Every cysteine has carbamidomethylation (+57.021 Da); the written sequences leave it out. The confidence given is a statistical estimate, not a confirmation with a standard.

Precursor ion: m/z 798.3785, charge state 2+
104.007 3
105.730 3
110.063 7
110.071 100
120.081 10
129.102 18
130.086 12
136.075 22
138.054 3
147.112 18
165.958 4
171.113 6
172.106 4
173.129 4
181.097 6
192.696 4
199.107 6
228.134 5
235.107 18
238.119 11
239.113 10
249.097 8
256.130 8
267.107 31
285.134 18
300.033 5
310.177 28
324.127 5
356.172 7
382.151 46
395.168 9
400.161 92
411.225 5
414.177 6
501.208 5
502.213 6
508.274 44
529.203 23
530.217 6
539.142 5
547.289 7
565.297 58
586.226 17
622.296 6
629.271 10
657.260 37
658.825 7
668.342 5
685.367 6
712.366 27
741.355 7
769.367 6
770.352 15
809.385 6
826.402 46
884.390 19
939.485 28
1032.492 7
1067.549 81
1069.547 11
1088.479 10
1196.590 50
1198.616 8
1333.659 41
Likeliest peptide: DFHEGAINFGPTYK
Assignment confidence: 0.99
PTMs: none; Elemental formula: C74H102N18O22; Monoisotopic mass: 1594.7416 Da; Mass error: +0.5 ppm; Share of listed intensity explained: 90%; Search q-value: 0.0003; Residues whose order the peaks leave open: D1-F2
Ions assigned: 110.071 is imm(H); 120.081 is imm(F); 129.102 is y1-H2O; 130.086 is y1-NH3; 136.075 is imm(Y); 147.112 is y1; 171.113 is int PT-CO; 181.097 is int PT-H2O; 199.107 is int PT; 228.134 is int IN; 235.107 is a2; 238.119 is int GPT-H2O; 239.113 is int HE-CO; 249.097 is int HE-H2O; 256.130 is int GPT; 267.107 is int HE; 285.134 is int FH; 310.177 is y2; 324.127 is int HEG; 382.151 is b3-H2O; 395.168 is int HEGA; 400.161 is b3; 411.225 is y3; 414.177 is int FHE; 501.208 is a4; 508.274 is y4; 529.203 is b4; 547.289 is y5-H2O; 565.297 is y5; 586.226 is b5; 629.271 is a6; 657.260 is b6; 658.825 is y12-NH3 2+; 712.366 is y6; 770.352 is b7; 809.385 is y7-NH3; 826.402 is y7; 884.390 is b8; 939.485 is y8; 1067.549 is y10; 1088.479 is b10; 1196.590 is y11; 1333.659 is y12

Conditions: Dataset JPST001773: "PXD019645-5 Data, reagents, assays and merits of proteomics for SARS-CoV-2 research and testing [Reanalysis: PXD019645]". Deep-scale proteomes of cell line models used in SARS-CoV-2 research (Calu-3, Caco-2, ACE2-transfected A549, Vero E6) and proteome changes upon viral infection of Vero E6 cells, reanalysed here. Peptides were produced with trypsin as the protease. The mass spectrometer was Orbitrap Fusion Lumos.